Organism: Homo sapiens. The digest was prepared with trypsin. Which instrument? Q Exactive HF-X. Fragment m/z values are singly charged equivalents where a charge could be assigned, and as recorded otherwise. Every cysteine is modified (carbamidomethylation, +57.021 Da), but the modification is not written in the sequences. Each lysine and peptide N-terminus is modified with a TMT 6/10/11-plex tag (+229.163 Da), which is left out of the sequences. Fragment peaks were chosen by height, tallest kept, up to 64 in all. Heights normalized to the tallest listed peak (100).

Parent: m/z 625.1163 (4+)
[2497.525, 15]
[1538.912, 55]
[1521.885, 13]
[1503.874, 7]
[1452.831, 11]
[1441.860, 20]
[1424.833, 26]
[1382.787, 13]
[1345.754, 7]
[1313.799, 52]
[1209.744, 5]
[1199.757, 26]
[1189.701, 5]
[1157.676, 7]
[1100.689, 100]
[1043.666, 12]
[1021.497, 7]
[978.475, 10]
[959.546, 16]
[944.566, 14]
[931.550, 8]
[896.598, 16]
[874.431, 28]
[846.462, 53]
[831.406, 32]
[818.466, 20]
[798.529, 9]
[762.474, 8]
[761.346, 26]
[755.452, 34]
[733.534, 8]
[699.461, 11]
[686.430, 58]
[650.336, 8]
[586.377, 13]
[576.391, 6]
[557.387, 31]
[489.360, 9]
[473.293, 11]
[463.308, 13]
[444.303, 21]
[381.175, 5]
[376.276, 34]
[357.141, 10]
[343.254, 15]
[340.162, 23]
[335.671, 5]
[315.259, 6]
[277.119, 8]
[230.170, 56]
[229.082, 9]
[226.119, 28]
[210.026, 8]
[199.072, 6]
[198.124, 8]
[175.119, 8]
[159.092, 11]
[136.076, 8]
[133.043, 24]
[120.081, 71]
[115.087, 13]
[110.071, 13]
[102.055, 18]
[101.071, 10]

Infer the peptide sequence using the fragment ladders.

Neutral precursor mass: 2496.436 Da, from m/z 625.1163 at charge 4+.

The y series goes from the C-terminus, and its starting value is water plus a proton (19.018):
y1 376.276: +357.258 = K(+229.16)
y2 733.534: +357.258 = K(+229.16)
y3 896.598: +163.064 = Y
y4 1043.666: +147.068 = F
y5 1100.689: +57.023 = G
y6 1199.757: +99.068 = V
y7 1313.799: +114.042 = N
y8 1441.860: +128.061 = Q
y9 1538.912: +97.052 = P
What is left from the last y ion to MH+: 958.53 = residues not identified by this step

b series, N-terminal end first, starting from the mass of a proton (1.007):
b1 343.254: +342.247 = L/I with the terminal +229.16
b2 444.303: +101.049 = T
b3 557.387: +113.084 = L/I
b4 686.430: +129.043 = E
b5 846.462: +160.032 = C(+57.02)
b6 959.546: +113.084 = L/I

Result: ITLECLPQNVGFYKK, 2496.438 Da (calculated). These steps cannot tell L from I.

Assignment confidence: high
Ions assigned:
- 1100.689: y5
- 120.081: F immonium
- 686.430: b4
- 230.170: intact tag
- 1538.912: y9
- 846.462: b5
- 1313.799: y7
- 376.276: y1
- 557.387: b3
- 226.119: int(PQ)
- 1199.757: y6
- 1424.833: y8-NH3
- 133.043: C(cam) immonium
- 340.162: int(PQN)
- 444.303: b2
- 818.466: a5
- 1441.860: y8
- 102.055: E immonium
- 959.546: b6
- 896.598: y3
- 343.254: b1
- 1521.885: y9-NH3
- 1043.666: y4
- 101.071: Q immonium
- 136.076: Y immonium
- 198.124: int(PQ-CO)
- 733.534: y2
- 931.550: a6
- 315.259: a1